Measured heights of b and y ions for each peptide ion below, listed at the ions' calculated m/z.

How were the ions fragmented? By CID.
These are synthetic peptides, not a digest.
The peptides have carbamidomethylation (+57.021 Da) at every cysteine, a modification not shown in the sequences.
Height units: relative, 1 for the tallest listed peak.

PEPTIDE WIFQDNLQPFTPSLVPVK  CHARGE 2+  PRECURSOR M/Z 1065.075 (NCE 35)
- 300.1707 (0.001) b2;
- 343.2340 (0.138) y3;
- 442.3024 (0.033) y4;
- 447.2391 (0.004) b3;
- 494.2973 (0.002) y9++;
- 555.3865 (0.008) y5;
- 575.2977 (0.015) b4;
- 606.8530 (0.003) y11++;
- 642.4185 (0.010) y6;
- 663.3950 (0.002) y12++;
- 690.3246 (0.036) b5;
- 739.4713 (0.276) y7;
- 804.3675 (0.024) b6;
- 840.5189 (0.104) y8;
- 841.9592 (0.057) y15++;
- 917.4516 (0.107) b7;
- 987.5873 (0.019) y9;
- 1045.5101 (0.297) b8;
- 1084.6401 (1.000) y10;
- 1142.5629 (0.003) b9;
- 1212.6987 (0.167) y11;
- 1289.6313 (0.030) b10;
- 1325.7827 (0.047) y12;
- 1390.6790 (0.113) b11;
- 1439.8257 (0.054) y13;
- 1487.7318 (0.014) b12;
- 1554.8527 (0.035) y14;
- 1574.7638 (0.003) b13;
- 1682.9113 (0.012) y15;
- 1687.8479 (0.017) b14;
- 1786.9163 (0.138) b15;
- 1829.9796 (0.007) y16;
- 1983.0375 (0.006) b17

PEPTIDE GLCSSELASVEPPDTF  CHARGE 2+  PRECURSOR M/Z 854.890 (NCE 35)
- 267.1339 (0.007) y2;
- 331.1435 (0.006) b3;
- 382.1609 (0.007) y3;
- 418.1755 (0.010) b4;
- 479.2137 (0.038) y4;
- 505.2075 (0.010) b5;
- 576.2664 (1.000) y5;
- 634.2501 (0.049) b6;
- 705.3090 (0.926) y6;
- 747.3342 (0.130) b7;
- 804.3774 (0.077) y7;
- 818.3713 (0.700) b8;
- 891.4094 (0.558) y8;
- 905.4033 (0.074) b9;
- 962.4465 (0.114) y9;
- 1004.4717 (0.709) b10;
- 1075.5306 (0.065) y10;
- 1133.5143 (0.734) b11;
- 1204.5732 (0.018) y11;
- 1230.5671 (0.010) b12;
- 1291.6052 (0.014) y12;
- 1327.6199 (0.010) b13;
- 1378.6372 (0.021) y13;
- 1442.6467 (0.017) b14;
- 1543.6945 (0.006) b15

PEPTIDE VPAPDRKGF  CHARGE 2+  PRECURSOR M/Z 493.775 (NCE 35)
- 166.0863 (0.004) y1;
- 197.1284 (0.062) b2;
- 223.1077 (0.005) y2;
- 254.1555 (0.001) y4++;
- 268.1656 (0.054) b3;
- 311.6690 (0.003) y5++;
- 351.2027 (0.010) y3;
- 360.1954 (0.126) y6++;
- 365.2183 (0.002) b4;
- 382.7243 (0.021) b7++;
- 395.7140 (0.170) y7++;
- 411.2350 (0.021) b8++;
- 444.2403 (1.000) y8++;
- 480.2453 (0.033) b5;
- 507.3038 (0.054) y4;
- 622.3307 (0.011) y5;
- 636.3464 (0.005) b6;
- 719.3835 (0.305) y6;
- 764.4413 (0.008) b7;
- 790.4206 (0.167) y7;
- 821.4628 (0.002) b8;
- 887.4734 (0.028) y8